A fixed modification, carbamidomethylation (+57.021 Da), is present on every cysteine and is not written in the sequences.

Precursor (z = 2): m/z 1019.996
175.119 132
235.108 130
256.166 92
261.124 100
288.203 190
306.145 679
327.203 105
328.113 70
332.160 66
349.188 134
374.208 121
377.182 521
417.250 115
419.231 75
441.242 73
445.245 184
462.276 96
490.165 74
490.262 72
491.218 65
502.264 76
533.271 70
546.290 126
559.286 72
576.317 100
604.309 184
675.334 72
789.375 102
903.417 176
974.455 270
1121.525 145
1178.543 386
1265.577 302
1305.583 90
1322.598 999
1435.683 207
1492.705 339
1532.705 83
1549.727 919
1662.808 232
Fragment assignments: 1322.598 -> y12 | 1549.727 -> y15 | 306.145 -> b3 | 377.182 -> b4 | 1178.543 -> y10 | 1492.705 -> y14 | 1265.577 -> y11 | 974.455 -> y8 | 1662.808 -> y16 | 1435.683 -> y13 | 288.203 -> y2 | 604.309 -> b7 | 903.417 -> y7 | 1121.525 -> y9 | 349.188 -> a4 | 175.119 -> y1 | 235.108 -> internal AY | 546.290 -> y4 | 417.250 -> y3 | 789.375 -> y6 | 576.317 -> a7 | 1305.583 -> y12-NH3 | 1532.705 -> y15-NH3 | 419.231 -> internal AYAL | 675.334 -> y5 | 490.262 -> b5
Peptide call: AAYALGGLGSGFANNEEELR
Assignment confidence: 99%
Mods: none
Chemical formula: C88H135N25O31
Explained intensity: 84%
Bond coverage: 17 of 19
Residues the ladder does not order: A1-Y3

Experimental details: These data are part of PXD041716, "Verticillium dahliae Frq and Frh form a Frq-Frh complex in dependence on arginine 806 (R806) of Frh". Taxon: Verticillium dahliae JR2. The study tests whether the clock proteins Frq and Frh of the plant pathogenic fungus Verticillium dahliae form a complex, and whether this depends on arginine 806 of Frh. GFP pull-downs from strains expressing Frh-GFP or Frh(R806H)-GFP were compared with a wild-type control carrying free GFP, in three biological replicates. Sample details: strain: JR2; material: mycelium; medium: simulated xylem medium (liquid); time: 2 days. The proteins had been digested by trypsin. Instrument: Q Exactive HF, HCD.